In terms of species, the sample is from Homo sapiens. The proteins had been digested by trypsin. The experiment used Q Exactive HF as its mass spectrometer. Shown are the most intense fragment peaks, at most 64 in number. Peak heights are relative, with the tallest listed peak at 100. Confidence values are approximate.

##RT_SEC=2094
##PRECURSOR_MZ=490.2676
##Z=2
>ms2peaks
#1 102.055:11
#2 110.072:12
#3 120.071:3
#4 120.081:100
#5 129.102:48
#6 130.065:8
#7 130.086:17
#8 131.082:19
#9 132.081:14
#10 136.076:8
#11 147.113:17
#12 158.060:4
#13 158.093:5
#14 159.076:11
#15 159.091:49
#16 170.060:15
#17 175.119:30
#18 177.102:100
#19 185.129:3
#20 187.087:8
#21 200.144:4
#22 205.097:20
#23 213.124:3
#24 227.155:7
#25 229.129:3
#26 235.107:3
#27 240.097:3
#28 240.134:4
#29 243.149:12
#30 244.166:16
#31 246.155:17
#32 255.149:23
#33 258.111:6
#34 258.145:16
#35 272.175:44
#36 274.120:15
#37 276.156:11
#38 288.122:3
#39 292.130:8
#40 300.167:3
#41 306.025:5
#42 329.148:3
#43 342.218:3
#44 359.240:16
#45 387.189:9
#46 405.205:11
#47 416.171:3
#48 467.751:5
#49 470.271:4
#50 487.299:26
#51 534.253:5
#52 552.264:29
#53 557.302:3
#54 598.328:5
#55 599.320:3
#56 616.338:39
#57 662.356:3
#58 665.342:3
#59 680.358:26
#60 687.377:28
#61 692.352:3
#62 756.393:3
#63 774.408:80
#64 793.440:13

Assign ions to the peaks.
147.113 [y1 +K] | 276.156 [y2 +E] | 405.205 [y3 +E] | 552.264 [y4 +F] | 680.358 [y5 +K] | 793.440 [y6 +I] | 300.167 [b2 +WI] | 129.102 [y1-H2O] | 130.086 [y1-NH3] | 258.145 [y2-H2O] | 387.189 [y3-H2O] | 534.253 [y4-H2O] | 662.356 [y5-H2O] | 272.175 [a2] | 102.055 [imm(E)] | 120.081 [imm(F)] | 159.091 [imm(W)]

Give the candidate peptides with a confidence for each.
WIKFEEK
Conf.: high, 99%

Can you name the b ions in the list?
b2.

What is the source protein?
Electrogenic sodium bicarbonate cotransporter 1 (SLC4A4, Q9Y6R1), residues 131 to 137; the same sequence is also encoded elsewhere (other genes: 1).